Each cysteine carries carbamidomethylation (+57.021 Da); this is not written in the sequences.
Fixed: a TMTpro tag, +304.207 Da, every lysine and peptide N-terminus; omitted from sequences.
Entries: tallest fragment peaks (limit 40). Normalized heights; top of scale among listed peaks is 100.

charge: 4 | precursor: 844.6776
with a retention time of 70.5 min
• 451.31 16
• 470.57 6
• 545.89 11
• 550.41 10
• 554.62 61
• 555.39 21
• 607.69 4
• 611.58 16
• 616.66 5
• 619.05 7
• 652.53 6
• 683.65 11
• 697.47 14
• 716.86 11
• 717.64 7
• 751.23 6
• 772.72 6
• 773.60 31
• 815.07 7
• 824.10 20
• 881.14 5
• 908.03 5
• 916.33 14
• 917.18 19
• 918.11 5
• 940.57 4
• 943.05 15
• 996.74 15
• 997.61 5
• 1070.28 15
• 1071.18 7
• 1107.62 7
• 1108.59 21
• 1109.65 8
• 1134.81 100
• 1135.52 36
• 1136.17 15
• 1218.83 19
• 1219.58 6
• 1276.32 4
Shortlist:
1. AYHEQLSVAEITNACFEPAN(deam)QM(ox)VK | 0.70
2. AYHEQLSVAEITNACFEPANQ(deam)M(ox)VK | 0.15
3. AYHEQLSVAEITN(deam)ACFEPANQM(ox)VK | 0.10
The peaks do not settle the modification site.
Matched peaks (top candidate):
451.31  y1
550.41  y2
697.47  y3
940.57  y5
1108.59  y7
554.62  y7^2
652.53  b9^2
716.86  b10^2
773.60  b11^2
824.10  b12^2
881.14  b13^2
996.74  b15^2
1070.28  b16^2
1134.81  b17^2
1218.83  b19^2
1276.32  b20^2
1219.58  y8-H2O
815.07  b12-H2O^2
1109.65  y7 isotope

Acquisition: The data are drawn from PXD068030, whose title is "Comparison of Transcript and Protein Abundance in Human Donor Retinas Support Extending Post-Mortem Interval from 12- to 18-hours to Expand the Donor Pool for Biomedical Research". Source species: Homo sapiens. Conditions of this sample: material: retina (macular punch inferior to fovea); mixed in multiplex: post-mortem interval 12 h and 18 h, 7 donors; fraction: high pH fraction 24% acetonitrile. Protein cleavage by trypsin. Instrument: Orbitrap Eclipse, CID. The fragment scans are low resolution (about ±0.5 m/z).